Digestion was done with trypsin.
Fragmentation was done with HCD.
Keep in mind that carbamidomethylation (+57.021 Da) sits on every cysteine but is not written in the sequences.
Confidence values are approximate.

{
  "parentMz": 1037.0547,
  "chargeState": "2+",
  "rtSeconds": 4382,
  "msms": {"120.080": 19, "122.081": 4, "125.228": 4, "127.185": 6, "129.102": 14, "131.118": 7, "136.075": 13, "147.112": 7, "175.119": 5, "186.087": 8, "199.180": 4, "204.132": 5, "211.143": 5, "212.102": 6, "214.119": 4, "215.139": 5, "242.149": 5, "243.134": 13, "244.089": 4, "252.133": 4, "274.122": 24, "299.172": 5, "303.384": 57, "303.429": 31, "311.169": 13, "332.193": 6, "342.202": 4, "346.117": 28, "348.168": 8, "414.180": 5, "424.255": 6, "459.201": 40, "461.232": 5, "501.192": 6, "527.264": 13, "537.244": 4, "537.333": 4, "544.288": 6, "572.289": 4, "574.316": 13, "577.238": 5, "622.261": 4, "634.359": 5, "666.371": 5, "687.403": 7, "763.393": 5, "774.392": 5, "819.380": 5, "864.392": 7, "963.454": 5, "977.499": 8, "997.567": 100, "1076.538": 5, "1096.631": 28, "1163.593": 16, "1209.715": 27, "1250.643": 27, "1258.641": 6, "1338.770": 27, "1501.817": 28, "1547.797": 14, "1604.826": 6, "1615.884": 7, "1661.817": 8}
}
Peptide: LCGQLYEIVPNVLLEQGK [0.99]
Mods: only the fixed ones; Chemical formula: C93H153N23O28S; Precursor error: -1.3 ppm; Bonds covered: 13 of 17; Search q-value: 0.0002
Labelled peaks: y1-H2O+ 129.10, Y immonium 136.08, y1+ 147.11, GQ internal 186.09, y2+ 204.13, PN internal 212.10, NV internal 214.12, EI-CO internal 215.14, QL internal 242.15, EI internal 243.13, b2+ 274.12, GQL internal 299.17, VPN internal 311.17, y3+ 332.19, EIV internal 342.20, CGQ internal 346.12, IVPN internal 424.26, b4+ 459.20, y4+ 461.23, a5+ 544.29, b5+ 572.29, y5+ 574.32, y6+ 687.40, b7+ 864.39, y9+ 997.57, b9+ 1076.54, y10+ 1096.63, y11+ 1209.72, y12+ 1338.77, y13+ 1501.82